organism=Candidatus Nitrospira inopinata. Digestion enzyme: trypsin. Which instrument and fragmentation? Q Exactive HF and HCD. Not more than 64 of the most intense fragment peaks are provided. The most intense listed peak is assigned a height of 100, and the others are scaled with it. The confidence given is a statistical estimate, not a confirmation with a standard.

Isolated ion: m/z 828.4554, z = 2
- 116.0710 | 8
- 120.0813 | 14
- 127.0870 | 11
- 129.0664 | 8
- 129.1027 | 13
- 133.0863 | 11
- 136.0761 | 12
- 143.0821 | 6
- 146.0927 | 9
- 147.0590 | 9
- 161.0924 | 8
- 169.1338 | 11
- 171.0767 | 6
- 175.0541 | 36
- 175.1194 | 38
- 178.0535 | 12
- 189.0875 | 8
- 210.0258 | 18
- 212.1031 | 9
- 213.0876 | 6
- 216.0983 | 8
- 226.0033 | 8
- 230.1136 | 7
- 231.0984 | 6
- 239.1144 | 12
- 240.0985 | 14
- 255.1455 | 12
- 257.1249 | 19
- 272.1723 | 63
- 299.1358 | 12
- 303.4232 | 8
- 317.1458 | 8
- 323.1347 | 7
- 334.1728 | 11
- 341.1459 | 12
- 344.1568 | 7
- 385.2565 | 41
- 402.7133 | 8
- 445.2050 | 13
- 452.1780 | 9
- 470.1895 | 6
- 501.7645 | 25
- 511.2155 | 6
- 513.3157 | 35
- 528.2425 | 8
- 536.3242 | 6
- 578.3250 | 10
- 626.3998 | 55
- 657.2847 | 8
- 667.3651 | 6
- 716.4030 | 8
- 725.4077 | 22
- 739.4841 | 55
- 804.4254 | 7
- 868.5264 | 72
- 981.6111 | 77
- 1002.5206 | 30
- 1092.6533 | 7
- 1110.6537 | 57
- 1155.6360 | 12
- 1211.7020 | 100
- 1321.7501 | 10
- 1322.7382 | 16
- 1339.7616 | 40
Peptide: TSQQTELEILQLPR, probability 0.99
Elemental formula: C71H122N20O25; Mass error: +4.4 ppm; Share of listed intensity explained: 69%; Backbone bonds with an ion: 12 of 13; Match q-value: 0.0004; Protein: Putative Outer membrane lipoprotein Slp (Modular protein) (NITINOP_2632, A0A0S4KYZ2); Measured neutral mass: 1654.896 Da; Order not shown by the fragments: T1-S2
Annotation: {"175.1194": "y1", "272.1723": "y2", "385.2565": "y3", "513.3157": "y4", "626.3998": "y5", "739.4841": "y6", "868.5264": "y7", "981.6111": "y8", "1110.6537": "y9", "1211.7020": "y10", "1339.7616": "y11", "189.0875": "b2", "317.1458": "b3", "445.2050": "b4", "255.1455": "y2-NH3", "1092.6533": "y9-H2O", "1321.7501": "y11-H2O", "1322.7382": "y11-NH3", "725.4077": "y12-H2O++", "171.0767": "b2-H2O", "299.1358": "b3-H2O", "528.2425": "b5-H2O", "657.2847": "b6-H2O", "161.0924": "a2", "212.1031": "QT-H2O internal", "213.0876": "TE-H2O internal", "216.0983": "SQ internal", "230.1136": "QT internal", "231.0984": "TE internal", "257.1249": "QQ internal", "344.1568": "SQQ internal"}